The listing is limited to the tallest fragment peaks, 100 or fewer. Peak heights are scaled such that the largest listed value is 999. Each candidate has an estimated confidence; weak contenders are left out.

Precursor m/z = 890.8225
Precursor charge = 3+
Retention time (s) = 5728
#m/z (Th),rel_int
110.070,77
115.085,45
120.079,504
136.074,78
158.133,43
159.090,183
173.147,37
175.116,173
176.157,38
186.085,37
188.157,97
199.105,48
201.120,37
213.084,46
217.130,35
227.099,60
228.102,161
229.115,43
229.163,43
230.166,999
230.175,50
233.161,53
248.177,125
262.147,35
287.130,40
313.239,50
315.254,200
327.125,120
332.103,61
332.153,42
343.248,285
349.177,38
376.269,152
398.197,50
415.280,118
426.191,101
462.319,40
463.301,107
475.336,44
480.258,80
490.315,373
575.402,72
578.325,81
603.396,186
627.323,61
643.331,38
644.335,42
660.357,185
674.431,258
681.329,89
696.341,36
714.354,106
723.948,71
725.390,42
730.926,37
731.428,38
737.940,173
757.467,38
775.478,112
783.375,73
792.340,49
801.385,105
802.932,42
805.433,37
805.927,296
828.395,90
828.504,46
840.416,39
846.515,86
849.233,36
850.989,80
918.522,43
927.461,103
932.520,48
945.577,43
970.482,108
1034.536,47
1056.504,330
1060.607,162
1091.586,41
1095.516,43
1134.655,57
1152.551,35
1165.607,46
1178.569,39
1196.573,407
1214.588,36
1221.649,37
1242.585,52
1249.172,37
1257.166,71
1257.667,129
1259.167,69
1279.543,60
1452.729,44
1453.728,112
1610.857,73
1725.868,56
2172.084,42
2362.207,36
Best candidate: (+229.16)-LFIATAVDGK(+229.16)PEYFPTISSR 99%
Calculated mass: 2669.4834 Da
From protein: Plexin-A4 (Plxna4, Q80UG2)
Position in protein: 182-201
Neutral mass: 2669.446 Da
Order not shown by the fragments: G9-K10, P11-E12, P15-I17
Fragment matches: y1+ +R at 175.116; y2+ +S at 262.147; y3+ +S at 349.177; y6+ +PTI at 660.357; y8+ +YF at 970.482; y10+ +PE at 1196.573; y12+ +GK(+229.16) at 1610.857; y12++ at 805.927; y13+ +D at 1725.868; y17++ at 1034.536; b1+ +(+229.16)-L at 343.248; b2+ +F at 490.315; b3+ +I at 603.396; b4+ +A at 674.431; b5+ +T at 775.478; b6+ +A at 846.515; b7+ +V at 945.577; b8+ +D at 1060.607; b10++ +GK(+229.16) at 737.940; b12++ +PE at 850.989; b13++ +Y at 932.520; y3-NH3+ at 332.153; y6-NH3+ at 643.331; y10-H2O+ at 1178.569; b5-H2O+ at 757.467; b6-H2O+ at 828.504; a1+ at 315.254; a2+ at 462.319; a3+ at 575.402; int. PT at 199.105; int. IS at 201.120; int. PE at 227.099; int. GK(+229.16) at 415.280; F immonium at 120.079; Y immonium at 136.074; cleaved tag at 230.166

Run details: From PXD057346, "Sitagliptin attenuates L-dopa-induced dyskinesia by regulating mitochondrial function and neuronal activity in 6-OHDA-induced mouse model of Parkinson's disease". The sample originates from Mus musculus. Conditions of this sample: run type: fraction series; material: striatum; mixed conditions: vehicle + L-dopa and sitagliptin + L-dopa; fraction: fraction 05. Proteins were subjected to digestion with trypsin. Instrument: Orbitrap Exploris 240; fragmentation: HCD.